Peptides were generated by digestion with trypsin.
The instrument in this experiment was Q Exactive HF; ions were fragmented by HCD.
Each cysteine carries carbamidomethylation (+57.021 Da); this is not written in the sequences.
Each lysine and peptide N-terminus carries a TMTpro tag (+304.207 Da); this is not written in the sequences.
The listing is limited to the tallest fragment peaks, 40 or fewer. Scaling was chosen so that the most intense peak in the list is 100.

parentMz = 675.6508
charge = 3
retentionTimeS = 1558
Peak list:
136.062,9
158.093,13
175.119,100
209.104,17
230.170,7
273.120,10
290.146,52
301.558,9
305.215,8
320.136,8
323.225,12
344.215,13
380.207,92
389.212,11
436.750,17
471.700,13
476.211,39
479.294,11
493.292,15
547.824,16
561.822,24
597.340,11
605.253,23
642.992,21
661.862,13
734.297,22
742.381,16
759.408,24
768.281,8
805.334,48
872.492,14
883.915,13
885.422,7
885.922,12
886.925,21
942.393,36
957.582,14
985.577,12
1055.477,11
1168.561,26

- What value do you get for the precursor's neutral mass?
  2023.931 Da, obtained as 3 × (m/z − 1.00728).

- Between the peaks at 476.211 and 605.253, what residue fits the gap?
  The difference is 129.042, which corresponds to glutamate (E), residue mass 129.043.

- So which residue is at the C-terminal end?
  R, that is, arginine.

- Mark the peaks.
  y_1-NH3 158.093 | y_1 175.119 | int. HA 209.104 | y_2-NH3 273.120 | y_2 290.146 | intact tag 305.215 | b_4-H3PO4(2+) 380.207 | b_5-H3PO4(2+) 436.750 | y_8(2+) 471.700 | y_4 476.211 | b_6-H3PO4(2+) 493.292 | b_7-H3PO4(2+) 561.822 | b_8-H3PO4(2+) 597.340 | y_5 605.253 | p-H3PO4(3+) 642.992 | b_9-H3PO4(2+) 661.862 | y_6 734.297 | b_4-H3PO4 759.408 | y_7 805.334 | b_5-H3PO4 872.492 | y_8 942.393 | b_6-H3PO4 985.577 | y_9 1055.477 | y_10 1168.561

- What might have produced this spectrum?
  {"S(ph)RNDLIHAEEGEDR": "99%"}